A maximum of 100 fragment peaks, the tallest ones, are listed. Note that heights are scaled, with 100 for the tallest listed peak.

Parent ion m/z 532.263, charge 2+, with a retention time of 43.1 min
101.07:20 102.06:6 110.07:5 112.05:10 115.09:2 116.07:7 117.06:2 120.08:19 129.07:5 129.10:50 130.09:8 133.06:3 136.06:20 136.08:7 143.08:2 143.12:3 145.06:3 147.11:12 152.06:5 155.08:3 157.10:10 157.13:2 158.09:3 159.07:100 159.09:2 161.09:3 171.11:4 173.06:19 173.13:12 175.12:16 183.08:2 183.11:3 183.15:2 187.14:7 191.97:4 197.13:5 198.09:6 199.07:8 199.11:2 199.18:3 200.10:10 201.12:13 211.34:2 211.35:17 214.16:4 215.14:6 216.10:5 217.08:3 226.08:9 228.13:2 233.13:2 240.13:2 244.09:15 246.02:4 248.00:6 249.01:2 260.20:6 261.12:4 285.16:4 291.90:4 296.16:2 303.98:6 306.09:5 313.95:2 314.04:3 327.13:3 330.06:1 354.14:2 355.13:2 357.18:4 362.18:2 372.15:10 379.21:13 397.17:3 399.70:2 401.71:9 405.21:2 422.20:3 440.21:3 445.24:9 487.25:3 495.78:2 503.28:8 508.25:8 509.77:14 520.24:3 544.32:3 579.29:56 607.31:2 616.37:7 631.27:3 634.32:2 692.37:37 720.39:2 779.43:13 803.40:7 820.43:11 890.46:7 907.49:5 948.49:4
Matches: {"N[Deamidated]GAQIAEGFR": "high, 99%"}
Elemental formula: C45H70N14O16
Calculated mass: 1062.5094 Da
Matched intensity: 34%
Protein match: RNA-binding protein 34 (Rbm34, Q8C5L7)
Position in protein: 267-276
Precursor neutral mass: 1062.511 Da
Residues the ladder does not order: G8-F9
Peak identities:
mz,ion
101.07,Q immonium
102.06,E immonium
120.08,F immonium
145.06,a2
158.09,y1-NH3
173.06,b2
175.12,y1
216.10,a3
226.08,b3-H2O
244.09,b3
354.14,b4-H2O
355.13,b4-NH3
362.18,y3-NH3
372.15,b4
379.21,y3
401.71,y7-H2O^2
508.25,y4
579.29,y5
692.37,y6
803.40,y7-NH3
820.43,y7
948.49,y9

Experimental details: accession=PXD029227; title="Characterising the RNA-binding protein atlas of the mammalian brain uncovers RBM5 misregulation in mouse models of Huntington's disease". The specimen is from Mus musculus. The sample: material: brain hemisphere dissociated cells; genotype: wild type (R6/2 littermate); treatment: UV cross-linked (254 nm); extract: oligo(dT) pull-down of RNA-bound peptides; method: Q Exactive HF, C18 nanoLC, DDA. Proteins were digested with trypsin. Acquired with HCD fragmentation.